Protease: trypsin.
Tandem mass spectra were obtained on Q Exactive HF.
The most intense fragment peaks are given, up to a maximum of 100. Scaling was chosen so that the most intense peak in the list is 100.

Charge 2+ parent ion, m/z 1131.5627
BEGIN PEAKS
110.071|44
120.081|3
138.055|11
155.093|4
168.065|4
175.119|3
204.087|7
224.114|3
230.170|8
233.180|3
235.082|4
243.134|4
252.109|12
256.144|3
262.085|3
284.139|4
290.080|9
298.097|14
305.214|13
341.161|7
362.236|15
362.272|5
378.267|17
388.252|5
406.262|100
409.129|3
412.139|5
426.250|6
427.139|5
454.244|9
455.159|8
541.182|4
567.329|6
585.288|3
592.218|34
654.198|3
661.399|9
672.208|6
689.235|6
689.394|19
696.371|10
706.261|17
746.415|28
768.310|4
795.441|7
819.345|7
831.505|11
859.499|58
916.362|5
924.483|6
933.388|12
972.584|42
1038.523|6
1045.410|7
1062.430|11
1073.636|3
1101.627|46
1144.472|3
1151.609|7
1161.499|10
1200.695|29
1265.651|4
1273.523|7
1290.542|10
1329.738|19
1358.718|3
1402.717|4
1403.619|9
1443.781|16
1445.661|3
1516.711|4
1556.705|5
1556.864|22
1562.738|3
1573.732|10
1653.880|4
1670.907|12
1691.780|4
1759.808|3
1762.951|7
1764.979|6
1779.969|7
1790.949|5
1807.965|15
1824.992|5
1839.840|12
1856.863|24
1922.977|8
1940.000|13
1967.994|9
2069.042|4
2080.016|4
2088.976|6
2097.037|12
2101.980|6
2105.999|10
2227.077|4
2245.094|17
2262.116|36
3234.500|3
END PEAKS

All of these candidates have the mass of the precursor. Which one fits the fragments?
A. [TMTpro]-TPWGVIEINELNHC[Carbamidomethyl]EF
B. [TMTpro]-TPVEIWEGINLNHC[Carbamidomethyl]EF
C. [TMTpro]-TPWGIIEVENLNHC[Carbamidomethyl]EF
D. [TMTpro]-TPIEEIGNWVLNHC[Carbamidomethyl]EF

C, namely [TMTpro]-TPWGIIEVENLNHC[Carbamidomethyl]EF.

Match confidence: 0.99
Assigned peaks: y3 +C[Carbamidomethyl]EF (455.159), y4 +H (592.218), y5 +N (706.261), y6 +L (819.345), y7 +N (933.388), y8 +E (1062.430), y9 +V (1161.499), y10 +E (1290.542), y11 +I (1403.619), y12 +I (1516.711), y13 +G (1573.732), y14 +W (1759.808), y15 +P (1856.863), b1 +[TMTpro]-T (406.262), b3 +PW (689.394), b4 +G (746.415), b5 +I (859.499), b6 +I (972.584), b7 +E (1101.627), b8 +V (1200.695), b9 +E (1329.738), b10 +N (1443.781), b11 +L (1556.864), b12 +N (1670.907), b13 +H (1807.965), b14 +C[Carbamidomethyl] (1967.994), b15 +E (2097.037), y5-NH3 (689.235), y7-NH3 (916.362), y8-NH3 (1045.410), y9-NH3 (1144.472), y10-NH3 (1273.523), y13-NH3 (1556.705), y15-NH3 (1839.840), b12-NH3 (1653.880), b13-NH3 (1790.949), b15-NH3 (2080.016), a1 (378.267), a3 (661.399), a5 (831.505), a7 (1073.636), a13 (1779.969), a14 (1940.000), a15 (2069.042), prec (2262.116), int. NH-CO (224.114), int. IE (243.134), int. NH (252.109), int. PW-CO (256.144), int. C[Carbamidomethyl]E-CO (262.085), int. PW (284.139), int. C[Carbamidomethyl]E (290.080), int. HC[Carbamidomethyl] (298.097), int. PWG (341.161), int. HC[Carbamidomethyl]E-H2O (409.129), int. NHC[Carbamidomethyl] (412.139), int. HC[Carbamidomethyl]E (427.139), int. PWGI (454.244), int. NHC[Carbamidomethyl]E (541.182), int. PWGII (567.329), int. PWGIIE (696.371), immonium H (110.071), immonium F (120.081), whole tag (305.214)